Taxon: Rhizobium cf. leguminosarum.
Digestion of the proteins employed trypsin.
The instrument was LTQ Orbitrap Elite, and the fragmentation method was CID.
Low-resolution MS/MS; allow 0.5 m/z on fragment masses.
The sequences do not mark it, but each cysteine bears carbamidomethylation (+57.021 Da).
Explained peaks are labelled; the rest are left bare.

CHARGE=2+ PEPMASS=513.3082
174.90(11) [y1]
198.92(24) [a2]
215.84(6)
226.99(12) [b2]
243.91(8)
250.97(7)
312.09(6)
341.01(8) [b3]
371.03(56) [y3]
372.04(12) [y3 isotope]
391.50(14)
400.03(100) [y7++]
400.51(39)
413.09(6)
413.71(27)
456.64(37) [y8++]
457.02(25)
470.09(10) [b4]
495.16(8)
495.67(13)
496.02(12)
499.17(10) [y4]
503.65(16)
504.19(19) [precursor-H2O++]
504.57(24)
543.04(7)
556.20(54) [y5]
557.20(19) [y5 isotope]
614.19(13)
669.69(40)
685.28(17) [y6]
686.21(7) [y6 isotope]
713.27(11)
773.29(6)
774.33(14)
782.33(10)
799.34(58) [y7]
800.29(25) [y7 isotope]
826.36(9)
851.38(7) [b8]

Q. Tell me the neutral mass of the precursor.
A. A neutral mass of 1024.602 Da follows from (m/z − 1.00728) × 2.

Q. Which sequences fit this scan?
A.
1. LLNEGKPVR (almost certain, 99%)